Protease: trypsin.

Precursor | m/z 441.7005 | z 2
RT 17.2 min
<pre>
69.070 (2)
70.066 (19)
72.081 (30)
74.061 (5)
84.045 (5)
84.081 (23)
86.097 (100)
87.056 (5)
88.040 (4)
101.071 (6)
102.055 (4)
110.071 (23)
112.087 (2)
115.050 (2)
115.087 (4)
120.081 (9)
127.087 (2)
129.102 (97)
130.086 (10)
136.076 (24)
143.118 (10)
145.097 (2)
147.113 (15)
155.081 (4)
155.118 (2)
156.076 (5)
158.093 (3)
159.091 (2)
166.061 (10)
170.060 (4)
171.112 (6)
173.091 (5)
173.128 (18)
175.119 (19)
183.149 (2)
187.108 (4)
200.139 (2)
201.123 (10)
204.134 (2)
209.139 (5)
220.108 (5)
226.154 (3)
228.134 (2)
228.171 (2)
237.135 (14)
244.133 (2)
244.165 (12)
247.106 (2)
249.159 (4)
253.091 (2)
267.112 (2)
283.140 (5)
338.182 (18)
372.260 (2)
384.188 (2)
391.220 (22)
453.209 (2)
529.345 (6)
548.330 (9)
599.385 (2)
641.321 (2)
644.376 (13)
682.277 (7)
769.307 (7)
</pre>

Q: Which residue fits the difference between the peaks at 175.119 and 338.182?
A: Gap of 163.063 observed, consistent with residue mass 163.063 for tyrosine (Y).

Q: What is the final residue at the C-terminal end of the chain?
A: Arginine, symbol R.

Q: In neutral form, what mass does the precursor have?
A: Computed: 881.386 Da. Method: (m/z − 1.00728) × 2.

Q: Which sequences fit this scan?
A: LSNDDYR
Confidence: good
Also possible: n/a

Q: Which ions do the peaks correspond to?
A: 86.10 = Imm-L/I; 87.06 = Imm-N; 88.04 = Imm-D; 112.09 = Imm-R-NH3; 136.08 = Imm-Y; 158.09 = y1-NH3; 173.13 = a2; 175.12 = y1; 201.12 = b2; 338.18 = y2; 453.21 = y3; 682.28 = y5; 769.31 = y6

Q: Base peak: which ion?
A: The ion Imm-L/I gives the peak at m/z 86.097; it corresponds to the immonium ion of leucine or isoleucine.